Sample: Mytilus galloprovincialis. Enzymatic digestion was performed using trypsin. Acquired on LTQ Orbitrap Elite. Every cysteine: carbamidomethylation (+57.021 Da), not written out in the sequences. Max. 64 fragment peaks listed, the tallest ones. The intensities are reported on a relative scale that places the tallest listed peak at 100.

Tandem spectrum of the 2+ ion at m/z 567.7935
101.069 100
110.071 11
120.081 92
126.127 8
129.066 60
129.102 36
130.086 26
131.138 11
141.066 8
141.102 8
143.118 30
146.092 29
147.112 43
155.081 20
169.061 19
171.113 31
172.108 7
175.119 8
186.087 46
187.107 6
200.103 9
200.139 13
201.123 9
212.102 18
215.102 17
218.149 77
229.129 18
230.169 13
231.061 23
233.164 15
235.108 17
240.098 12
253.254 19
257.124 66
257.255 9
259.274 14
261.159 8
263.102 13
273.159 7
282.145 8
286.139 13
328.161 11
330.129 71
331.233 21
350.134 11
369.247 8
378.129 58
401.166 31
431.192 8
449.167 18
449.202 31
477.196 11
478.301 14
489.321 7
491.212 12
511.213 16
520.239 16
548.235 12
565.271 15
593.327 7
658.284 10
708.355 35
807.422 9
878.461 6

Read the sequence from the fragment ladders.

Taking the precursor at m/z 567.7935 with its charge of 2+, we get a neutral mass of 1133.572 Da.

Take water plus a proton (19.018) as the start and read the y series from the C-terminus:
y1 147.112: +128.094 = K
y2 218.149: +71.037 = A
y3 331.233: +113.084 = L/I
y4 478.301: +147.068 = F
y5 593.327: +115.026 = D
y6 708.355: +115.028 = D
y7 807.422: +99.067 = V
y8 878.461: +71.039 = A
MH+ minus the last y ion: 256.12 = a mass that would fit Q + Q

The b series goes from the N-terminus, and its starting value is a proton (1.007):
b(n) 129.066: +128.059 = tentatively Q, or A + G, order unknown
b(n) 257.124: +128.058 = Q
b(n) 328.161: +71.037 = A

These steps get as far as <128.059>QAVDDFLAK, leaving the gaps open. Read L as L or I.

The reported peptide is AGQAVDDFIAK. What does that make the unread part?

Gap 128.059 -> AG (128.059)
Total: 1133.572 Da calculated, 1133.572 Da from the precursor.

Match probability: 0.99
Explained peaks: 120.08 immonium F, 218.15 y2, 330.13 internal VDD, 257.12 b3, 129.07 b2, 378.13 internal DDF, 147.11 y1, 129.10 y1-H2O, 708.36 y6, 401.17 internal AVDD, 130.09 y1-NH3, 331.23 y3, 229.13 a3, 478.30 y4, 286.14 internal AVD, 200.14 y2-H2O, 240.10 b3-NH3, 491.21 internal DDFI, 328.16 b4, 477.20 internal VDDF, 807.42 y7, 201.12 y2-NH3, 593.33 y5, 878.46 y8